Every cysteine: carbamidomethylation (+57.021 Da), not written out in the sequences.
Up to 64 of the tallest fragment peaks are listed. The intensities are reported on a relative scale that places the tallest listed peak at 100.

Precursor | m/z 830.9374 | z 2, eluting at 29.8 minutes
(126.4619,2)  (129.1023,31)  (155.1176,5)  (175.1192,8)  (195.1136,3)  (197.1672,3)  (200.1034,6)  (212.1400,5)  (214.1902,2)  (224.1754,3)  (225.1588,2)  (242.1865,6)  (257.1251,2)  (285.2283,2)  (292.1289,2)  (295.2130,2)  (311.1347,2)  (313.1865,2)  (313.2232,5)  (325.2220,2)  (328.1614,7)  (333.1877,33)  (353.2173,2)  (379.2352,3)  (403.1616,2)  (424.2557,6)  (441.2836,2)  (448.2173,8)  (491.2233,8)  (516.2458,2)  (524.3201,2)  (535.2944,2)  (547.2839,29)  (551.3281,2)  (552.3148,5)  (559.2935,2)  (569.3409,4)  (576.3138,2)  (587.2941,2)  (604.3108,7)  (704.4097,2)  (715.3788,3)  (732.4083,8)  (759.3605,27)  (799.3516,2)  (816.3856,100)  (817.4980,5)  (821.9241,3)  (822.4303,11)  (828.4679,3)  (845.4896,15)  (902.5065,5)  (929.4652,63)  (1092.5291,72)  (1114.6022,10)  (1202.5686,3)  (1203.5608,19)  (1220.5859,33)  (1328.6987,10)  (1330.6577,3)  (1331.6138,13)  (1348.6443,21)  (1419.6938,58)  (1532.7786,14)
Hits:
1. KIAQQYLGPDVDSAR | confident
Calculated mass: 1659.8580 Da | Bonds covered: 12 of 14 | Source protein: Alpha-mannosidase (SMACR_00353, A0A8S8ZHH8) | Precursor neutral mass: 1659.860 Da | Order taken from the database: P9-D10, S13-A14
Peak identities:
175.1192 → y1
333.1877 → y3
448.2173 → y4
547.2839 → y5
759.3605 → y7
816.3856 → y8
929.4652 → y9
1092.5291 → y10
1220.5859 → y11
1348.6443 → y12
1419.6938 → y13
1532.7786 → y14
242.1865 → b2
313.2232 → b3
441.2836 → b4
569.3409 → b5
732.4083 → b6
845.4896 → b7
902.5065 → b8
1114.6022 → b10
1328.6987 → b12
799.3516 → y8-NH3
1202.5686 → y11-H2O
1203.5608 → y11-NH3
1330.6577 → y12-H2O
1331.6138 → y12-NH3
224.1754 → b2-H2O
225.1588 → b2-NH3
295.2130 → b3-H2O
424.2557 → b4-NH3
551.3281 → b5-H2O
552.3148 → b5-NH3
715.3788 → b6-NH3
828.4679 → b7-NH3
214.1902 → a2
285.2283 → a3
704.4097 → a6
817.4980 → a7
821.9241 → parent-H2O 2+
822.4303 → parent-NH3 2+
200.1034 → int. AQ
257.1251 → int. QQ
292.1289 → int. QY
313.1865 → int. IAQ
328.1614 → int. AQQ
491.2233 → int. AQQY

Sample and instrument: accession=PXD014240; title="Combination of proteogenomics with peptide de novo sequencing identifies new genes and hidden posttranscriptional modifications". Sampled organism(s): Sordaria macrospora. Experimental condition: strain: R19027 (wild type); genotype: wild type; genome: PRJNA391581; material: mycelium; time: 7 days; medium: BMM liquid medium; method: trypsin digestion, pH 8. Protease for the digest: trypsin.